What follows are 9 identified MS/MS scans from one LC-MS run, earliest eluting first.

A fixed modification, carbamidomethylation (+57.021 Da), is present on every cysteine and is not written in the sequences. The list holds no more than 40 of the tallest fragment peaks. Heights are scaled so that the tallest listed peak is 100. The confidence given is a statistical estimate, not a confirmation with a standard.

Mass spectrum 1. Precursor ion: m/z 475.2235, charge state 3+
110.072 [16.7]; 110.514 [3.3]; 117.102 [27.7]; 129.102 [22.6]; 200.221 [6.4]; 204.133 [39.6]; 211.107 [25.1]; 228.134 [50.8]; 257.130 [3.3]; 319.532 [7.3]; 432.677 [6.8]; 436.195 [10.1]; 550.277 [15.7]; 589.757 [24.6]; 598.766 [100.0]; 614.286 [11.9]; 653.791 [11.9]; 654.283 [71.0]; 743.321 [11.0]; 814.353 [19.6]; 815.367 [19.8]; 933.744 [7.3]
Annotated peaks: 204.133 is y2 +GK, 614.286 is y6, 743.321 is y7 +E, 814.353 is y8 +A, 598.766 is y12++, 228.134 is b2 +VQ, 129.102 is y1-H2O, 589.757 is y12-H2O++, 653.791 is y13-H2O++, 654.283 is y13-NH3++, 211.107 is b2-NH3, 110.072 is H immonium
Proposed peptides:
#1 VQASSHAESGHEGK	0.90
Explained intensity: 79%

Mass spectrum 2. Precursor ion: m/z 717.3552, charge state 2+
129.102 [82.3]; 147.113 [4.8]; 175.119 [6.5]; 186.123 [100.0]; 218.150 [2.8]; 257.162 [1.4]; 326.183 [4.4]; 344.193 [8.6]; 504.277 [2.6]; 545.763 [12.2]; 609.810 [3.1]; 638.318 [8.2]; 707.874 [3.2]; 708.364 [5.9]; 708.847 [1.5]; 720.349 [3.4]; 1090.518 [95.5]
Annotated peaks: 147.113 is y1 +K, 218.150 is y2 +A, 504.277 is y5 +ASQ, 720.349 is y7 +SE, 1090.518 is y10 +PCL, 545.763 is y10++, 609.810 is y11++ +K, 638.318 is y12++ +G, 344.193 is b4, 129.102 is y1-H2O, 326.183 is b4-H2O, 708.847 is p-NH3++, 186.123 is internal GK, 257.162 is internal AGK
Proposed peptides:
#1 SAGKPCLSEASQAK	0.99
Explained intensity: 95%

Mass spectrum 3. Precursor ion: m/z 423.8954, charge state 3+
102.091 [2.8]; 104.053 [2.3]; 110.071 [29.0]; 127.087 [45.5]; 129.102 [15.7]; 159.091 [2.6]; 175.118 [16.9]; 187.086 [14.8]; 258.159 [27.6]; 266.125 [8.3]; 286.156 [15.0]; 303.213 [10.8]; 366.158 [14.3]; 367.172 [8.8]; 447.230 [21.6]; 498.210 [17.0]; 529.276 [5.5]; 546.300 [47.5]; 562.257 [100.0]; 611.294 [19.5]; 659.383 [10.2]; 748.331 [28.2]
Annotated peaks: 175.118 is y1 +R, 303.213 is y2 +K, 546.300 is y4 +NE, 659.383 is y5 +I, 266.125 is b2 +HQ, 367.172 is b3 +T, 498.210 is b4 +M, 611.294 is b5 +L, 529.276 is y4-NH3, 104.053 is M immonium, 110.071 is H immonium
Proposed peptides:
#1 HQTMLINEKR	0.99
Explained intensity: 38%

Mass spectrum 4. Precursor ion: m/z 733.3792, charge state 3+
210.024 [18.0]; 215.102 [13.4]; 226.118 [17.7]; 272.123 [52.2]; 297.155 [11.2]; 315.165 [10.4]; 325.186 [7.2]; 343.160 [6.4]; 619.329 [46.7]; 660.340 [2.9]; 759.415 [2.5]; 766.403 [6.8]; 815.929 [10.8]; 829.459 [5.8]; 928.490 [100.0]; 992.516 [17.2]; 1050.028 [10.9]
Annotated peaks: 815.929 is y16++, 928.490 is y18++ +PQ, 992.516 is y20++ +GA, 1050.028 is y21++ +D, 215.102 is b2 +VD, 272.123 is b3 +G, 343.160 is b4 +A, 766.403 is b8, 315.165 is a4, 226.118 is internal PQ, 297.155 is internal APQ, 325.186 is internal PQV
Proposed peptides:
#1 VDGAPQVVAEGVSKEAAEDAKK	0.90
Explained intensity: 78%

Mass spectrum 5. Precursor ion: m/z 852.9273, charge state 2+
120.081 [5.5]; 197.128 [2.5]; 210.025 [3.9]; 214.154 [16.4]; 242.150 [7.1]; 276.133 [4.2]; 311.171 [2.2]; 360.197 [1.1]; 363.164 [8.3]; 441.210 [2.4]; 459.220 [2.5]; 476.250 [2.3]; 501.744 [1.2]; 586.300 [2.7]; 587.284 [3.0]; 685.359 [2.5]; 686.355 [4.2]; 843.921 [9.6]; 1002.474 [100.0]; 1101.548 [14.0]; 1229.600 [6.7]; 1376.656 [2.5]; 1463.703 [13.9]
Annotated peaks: 360.197 is y3 +GQR, 1002.474 is y9, 501.744 is y9++, 1101.548 is y10 +V, 1229.600 is y11 +Q, 1376.656 is y12 +F, 1463.703 is y13 +S, 242.150 is b2 +QI, 476.250 is b4 +SF, 311.171 is b3-H2O, 459.220 is b4-NH3, 586.300 is b5-H2O, 587.284 is b5-NH3, 685.359 is b6-H2O, 686.355 is b6-NH3, 214.154 is a2, 843.921 is p-H2O++, 197.128 is internal VP, 276.133 is internal FQ, 363.164 is internal SFQ, 441.210 is internal PQTN, 120.081 is F immonium
Proposed peptides:
#1 QISFQVPQTNAMGQR	0.90
Explained intensity: 98%

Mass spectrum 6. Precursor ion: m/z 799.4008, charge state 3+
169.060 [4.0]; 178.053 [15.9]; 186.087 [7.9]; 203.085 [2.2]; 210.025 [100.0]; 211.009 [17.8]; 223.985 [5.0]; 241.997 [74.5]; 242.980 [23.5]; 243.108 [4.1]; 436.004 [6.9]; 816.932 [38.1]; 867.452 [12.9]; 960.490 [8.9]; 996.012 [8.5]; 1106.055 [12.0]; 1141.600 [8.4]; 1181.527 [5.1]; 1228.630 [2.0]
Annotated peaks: 1141.600 is y9, 1228.630 is y10 +S, 816.932 is y14++, 867.452 is y15++ +T, 960.490 is y16++ +W, 996.012 is y17++ +A, 1106.055 is y19++ +GY, 186.087 is b2 +GQ, 243.108 is b3 +G, 169.060 is b2-NH3
Proposed peptides:
#1 GQGYAWTPGIHSPEQIQGWRK	0.90
Explained intensity: 30%

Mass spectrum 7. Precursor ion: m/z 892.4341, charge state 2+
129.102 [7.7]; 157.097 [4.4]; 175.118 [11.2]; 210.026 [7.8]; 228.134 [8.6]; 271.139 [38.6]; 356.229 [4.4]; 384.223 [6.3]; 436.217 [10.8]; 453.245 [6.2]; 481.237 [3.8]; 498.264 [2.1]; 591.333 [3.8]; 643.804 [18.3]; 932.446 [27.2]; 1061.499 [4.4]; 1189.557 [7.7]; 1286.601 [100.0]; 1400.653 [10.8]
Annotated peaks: 175.118 is y1 +R, 932.446 is y8, 1061.499 is y9 +E, 1189.557 is y11 +GA, 1286.601 is y12 +P, 643.804 is y12++, 1400.653 is y13 +N, 157.097 is b2 +GV, 271.139 is b3 +N, 384.223 is b4 +L, 498.264 is b5 +N, 481.237 is b5-NH3, 129.102 is a2, 356.229 is a4, 228.134 is internal NL
Proposed peptides:
#1 GVNLNPGAEPEDMVSVR	0.99
Explained intensity: 90%

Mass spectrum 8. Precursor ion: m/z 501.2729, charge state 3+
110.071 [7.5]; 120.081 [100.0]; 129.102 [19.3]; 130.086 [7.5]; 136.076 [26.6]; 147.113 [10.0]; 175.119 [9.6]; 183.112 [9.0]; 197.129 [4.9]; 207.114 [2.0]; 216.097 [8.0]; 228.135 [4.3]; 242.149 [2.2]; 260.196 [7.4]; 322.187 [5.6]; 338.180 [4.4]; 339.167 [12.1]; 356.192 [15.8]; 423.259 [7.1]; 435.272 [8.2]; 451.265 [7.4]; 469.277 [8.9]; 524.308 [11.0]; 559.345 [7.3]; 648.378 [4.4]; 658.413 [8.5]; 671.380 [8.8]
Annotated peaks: 147.113 is y1 +K, 260.196 is y2 +I, 423.259 is y3 +Y, 524.308 is y4 +T, 671.380 is y5 +F, 228.135 is b2 +QV, 356.192 is b3 +Q, 469.277 is b4 +L, 129.102 is y1-H2O, 130.086 is y1-NH3, 338.180 is b3-H2O, 339.167 is b3-NH3, 451.265 is b4-H2O, 216.097 is internal SQ, 242.149 is internal QL, 120.081 is F immonium, 136.076 is Y immonium
Proposed peptides:
#1 QVQLFSQFTYIK	0.99
Explained intensity: 80%

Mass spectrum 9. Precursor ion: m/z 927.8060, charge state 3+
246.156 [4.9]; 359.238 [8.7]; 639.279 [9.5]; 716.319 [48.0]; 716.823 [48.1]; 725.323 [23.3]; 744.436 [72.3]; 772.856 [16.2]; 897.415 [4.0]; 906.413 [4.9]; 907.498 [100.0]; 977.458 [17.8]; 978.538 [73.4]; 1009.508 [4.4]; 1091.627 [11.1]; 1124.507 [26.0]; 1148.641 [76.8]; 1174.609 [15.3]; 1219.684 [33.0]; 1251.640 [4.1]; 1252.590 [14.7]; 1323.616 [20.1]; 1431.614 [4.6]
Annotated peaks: 246.156 is y2 +AR, 359.238 is y3 +L, 744.436 is y7, 907.498 is y8 +Y, 978.538 is y9 +A, 1091.627 is y10 +L, 1148.641 is y11 +G, 1219.684 is y12 +A, 639.279 is b11++, 725.323 is b13++ +AT, 1431.614 is b13-H2O, 716.319 is b13-H2O++, 772.856 is b14-H2O++, 716.823 is b13-H2O++ 13C
Proposed peptides:
#1 NPFHPFSSFDTATLAGLAYGQTVLAR	0.90
Explained intensity: 83%

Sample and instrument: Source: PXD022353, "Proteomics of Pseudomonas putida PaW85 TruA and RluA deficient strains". Source species: Pseudomonas putida KT2440. Recorded for this sample: strain: PaW85 (KT2440 isogenic); material: whole cells; genotype: wild type; medium: M9 glucose + casamino acids; time: mid-log phase. Cleavage enzyme: trypsin. The instrument in this experiment was LTQ Orbitrap XL.